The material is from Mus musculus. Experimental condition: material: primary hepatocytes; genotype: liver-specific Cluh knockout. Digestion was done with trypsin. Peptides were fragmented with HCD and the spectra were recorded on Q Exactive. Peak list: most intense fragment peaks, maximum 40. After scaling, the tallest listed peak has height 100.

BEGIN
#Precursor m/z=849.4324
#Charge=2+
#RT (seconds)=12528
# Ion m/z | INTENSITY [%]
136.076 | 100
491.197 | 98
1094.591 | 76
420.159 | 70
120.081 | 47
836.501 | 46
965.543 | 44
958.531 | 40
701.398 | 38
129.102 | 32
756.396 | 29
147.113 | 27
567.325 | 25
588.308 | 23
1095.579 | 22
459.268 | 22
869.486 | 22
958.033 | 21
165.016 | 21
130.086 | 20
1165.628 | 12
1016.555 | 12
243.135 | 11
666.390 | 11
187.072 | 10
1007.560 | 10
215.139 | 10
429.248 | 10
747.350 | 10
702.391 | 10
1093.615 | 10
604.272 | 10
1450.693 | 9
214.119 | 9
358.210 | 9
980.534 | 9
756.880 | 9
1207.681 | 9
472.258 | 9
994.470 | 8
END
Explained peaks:
- 129.102: y1-H2O
- 130.086: y1-NH3
- 136.076: Y immonium
- 147.113: y1
- 187.072: int EG
- 215.139: int LE-CO
- 243.135: int LE
- 420.159: b3
- 491.197: b4
- 567.325: y4
- 666.390: y5
- 836.501: y7
- 965.543: y8
- 1094.591: y9
- 1207.681: y10
- 1450.693: b12
Shortlist:
1) C[Pyro-carbamidomethyl]LYALEEGIVRYTK	likely, 70%
Observed mass: 1696.850 Da